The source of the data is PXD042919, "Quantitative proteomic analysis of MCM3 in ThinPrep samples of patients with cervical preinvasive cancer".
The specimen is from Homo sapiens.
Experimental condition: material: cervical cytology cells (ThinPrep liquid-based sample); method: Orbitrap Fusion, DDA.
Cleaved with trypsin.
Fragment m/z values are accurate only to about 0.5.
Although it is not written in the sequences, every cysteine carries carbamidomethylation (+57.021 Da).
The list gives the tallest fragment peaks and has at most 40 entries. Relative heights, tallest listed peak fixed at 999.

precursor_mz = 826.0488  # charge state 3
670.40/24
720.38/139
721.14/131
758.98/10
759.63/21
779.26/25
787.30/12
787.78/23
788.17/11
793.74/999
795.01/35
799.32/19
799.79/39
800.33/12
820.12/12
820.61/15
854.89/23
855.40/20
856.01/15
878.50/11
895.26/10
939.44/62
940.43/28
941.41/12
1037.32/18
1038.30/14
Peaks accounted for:
779.26	y9
720.38	y14^2+
854.89	y17^2+
799.79	b13^2+
670.40	b6-98
939.44	b9-98
793.74	precursor-98^3+
940.43	b9-98 M+1
Top candidate: MIRAES(+79.97)GPDLRYEVTSGGGGTSR (possible, 55%); anything else (possible, 45%)
Measured neutral mass: 2475.125 Da